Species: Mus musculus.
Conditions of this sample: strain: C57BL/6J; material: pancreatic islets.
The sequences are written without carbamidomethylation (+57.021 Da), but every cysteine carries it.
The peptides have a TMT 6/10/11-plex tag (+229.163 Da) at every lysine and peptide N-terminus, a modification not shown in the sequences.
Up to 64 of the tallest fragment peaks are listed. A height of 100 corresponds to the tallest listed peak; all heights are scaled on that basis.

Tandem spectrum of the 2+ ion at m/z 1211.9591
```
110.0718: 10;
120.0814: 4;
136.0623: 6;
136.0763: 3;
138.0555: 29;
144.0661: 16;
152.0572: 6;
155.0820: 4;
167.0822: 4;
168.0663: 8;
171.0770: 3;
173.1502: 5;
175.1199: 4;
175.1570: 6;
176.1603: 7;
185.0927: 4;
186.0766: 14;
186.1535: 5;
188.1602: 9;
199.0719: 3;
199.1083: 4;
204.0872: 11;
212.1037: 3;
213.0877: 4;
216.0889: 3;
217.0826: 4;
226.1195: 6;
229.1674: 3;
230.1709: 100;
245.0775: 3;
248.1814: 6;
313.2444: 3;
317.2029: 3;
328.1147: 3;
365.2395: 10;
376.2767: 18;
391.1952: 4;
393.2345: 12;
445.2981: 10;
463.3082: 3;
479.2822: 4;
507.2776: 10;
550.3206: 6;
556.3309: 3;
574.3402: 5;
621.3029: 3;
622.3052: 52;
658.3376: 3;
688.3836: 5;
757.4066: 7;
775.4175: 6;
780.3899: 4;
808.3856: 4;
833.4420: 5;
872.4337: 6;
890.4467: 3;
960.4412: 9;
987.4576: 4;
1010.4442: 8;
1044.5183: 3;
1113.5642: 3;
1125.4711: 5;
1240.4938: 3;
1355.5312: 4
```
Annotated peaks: 376.2767 = y1 +K, 393.2345 = b1 +Y, 507.2776 = b2 +N, 622.3052 = b3 +D, 808.3856 = b4 +W, 1010.4442 = b6 +SD, 1125.4711 = b7 +D, 1240.4938 = b8 +D, 1355.5312 = b9 +D, 445.2981 = y2-H3PO4, 574.3402 = y3-H3PO4, 688.3836 = y4-H3PO4, 365.2395 = a1, 479.2822 = a2, 780.3899 = a4, 136.0763 = immonium Y, 230.1709 = intact tag
Ranked matches:
#1 YNDWSDDDDDS[Phospho]NES[Phospho]K 95%
Modified residues: phosphorylation on S11 and phosphorylation on S14
Molecular formula: C88[13C]8H139N21[15N]2O46P2
Monoisotopic mass: 2421.8929 Da
Error: +4.4 ppm
Intensity explained: 49%
Bonds covered: 9 of 14
Protein: Armadillo repeat-containing X-linked protein 3 (Armcx3, Q8BHS6)
Position in protein: 57-71
Organism: Mus musculus
Measured neutral mass: 2421.904 Da